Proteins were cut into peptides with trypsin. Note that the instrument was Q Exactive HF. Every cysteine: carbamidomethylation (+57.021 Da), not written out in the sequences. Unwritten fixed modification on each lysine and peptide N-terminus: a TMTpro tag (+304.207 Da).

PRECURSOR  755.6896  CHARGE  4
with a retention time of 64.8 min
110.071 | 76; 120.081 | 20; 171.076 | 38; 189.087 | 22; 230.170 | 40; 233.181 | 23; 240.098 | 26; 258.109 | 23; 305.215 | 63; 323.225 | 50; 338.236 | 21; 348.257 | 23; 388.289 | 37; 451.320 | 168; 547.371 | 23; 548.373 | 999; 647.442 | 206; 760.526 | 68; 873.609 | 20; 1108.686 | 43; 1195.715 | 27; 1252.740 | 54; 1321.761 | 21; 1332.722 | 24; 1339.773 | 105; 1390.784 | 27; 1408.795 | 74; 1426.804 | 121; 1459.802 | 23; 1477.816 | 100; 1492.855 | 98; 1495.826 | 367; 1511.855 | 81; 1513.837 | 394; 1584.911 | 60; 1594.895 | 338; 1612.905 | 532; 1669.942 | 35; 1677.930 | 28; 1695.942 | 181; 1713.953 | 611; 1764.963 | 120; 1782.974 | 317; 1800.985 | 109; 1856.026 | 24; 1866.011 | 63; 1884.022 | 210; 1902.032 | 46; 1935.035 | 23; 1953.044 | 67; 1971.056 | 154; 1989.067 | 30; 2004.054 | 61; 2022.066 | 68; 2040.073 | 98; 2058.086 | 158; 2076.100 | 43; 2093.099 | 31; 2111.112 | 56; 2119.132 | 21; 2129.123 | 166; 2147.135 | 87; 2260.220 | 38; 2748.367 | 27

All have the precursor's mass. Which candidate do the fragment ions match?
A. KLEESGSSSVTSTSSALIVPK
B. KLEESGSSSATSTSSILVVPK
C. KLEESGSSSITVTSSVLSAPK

Candidate A, KLEESGSSSVTSTSSALIVPK. The b and y ions that match come to 19 for A, 9 for B and 8 for C.

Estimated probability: 0.99
What each peak is: 451.32 (y1), 548.37 (y2), 647.44 (y3), 760.53 (y4), 873.61 (y5), 1108.69 (b4), 1195.72 (b5), 1252.74 (b6), 1339.77 (b7), 1426.80 (b8), 1513.84 (b9), 1612.91 (b10), 1713.95 (b11), 1800.99 (b12), 1902.03 (b13), 1989.07 (b14), 2076.10 (b15), 2147.14 (b16), 2260.22 (b17), 1321.76 (b7-H2O), 1408.80 (b8-H2O), 1495.83 (b9-H2O), 1594.90 (b10-H2O), 1695.94 (b11-H2O), 1782.97 (b12-H2O), 1884.02 (b13-H2O), 1971.06 (b14-H2O), 2058.09 (b15-H2O), 2129.12 (b16-H2O), 1584.91 (a10), 2119.13 (a16), 171.08 (internal-TS-H2O), 189.09 (internal-TS), 305.22 (whole tag)